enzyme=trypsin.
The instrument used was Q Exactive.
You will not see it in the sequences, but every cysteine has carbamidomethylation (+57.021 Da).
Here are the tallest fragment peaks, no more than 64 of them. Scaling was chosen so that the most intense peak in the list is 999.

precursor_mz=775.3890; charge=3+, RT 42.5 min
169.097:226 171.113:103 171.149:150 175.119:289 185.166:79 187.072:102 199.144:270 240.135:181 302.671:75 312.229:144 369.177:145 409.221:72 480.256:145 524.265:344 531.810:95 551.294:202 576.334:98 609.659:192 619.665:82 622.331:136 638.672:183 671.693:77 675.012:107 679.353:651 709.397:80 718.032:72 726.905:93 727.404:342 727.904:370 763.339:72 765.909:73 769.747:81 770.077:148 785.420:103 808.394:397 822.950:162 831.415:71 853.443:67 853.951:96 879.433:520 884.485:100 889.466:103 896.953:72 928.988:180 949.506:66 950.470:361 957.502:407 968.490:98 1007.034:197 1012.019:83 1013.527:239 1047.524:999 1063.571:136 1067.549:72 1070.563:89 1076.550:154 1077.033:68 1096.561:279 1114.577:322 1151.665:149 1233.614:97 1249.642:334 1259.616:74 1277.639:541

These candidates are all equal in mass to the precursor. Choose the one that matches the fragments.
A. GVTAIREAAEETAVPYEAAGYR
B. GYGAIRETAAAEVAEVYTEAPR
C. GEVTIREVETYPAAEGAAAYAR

C fits best.

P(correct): 99%
Fragment ions:
internal PA	169.097
y_1	175.119
b_2	187.072
internal PAA	240.135
b_4-H2O	369.177
y_3	409.221
y_4	480.256
y_11^2+	524.265
y_5	551.294
y_6	622.331
y_7	679.353
b_7	785.420
y_8	808.394
y_9	879.433
b_8	884.485
y_10	950.470
b_9	1013.527
y_11	1047.524
b_10-H2O	1096.561
b_10	1114.577
a_11	1249.642
b_11	1277.639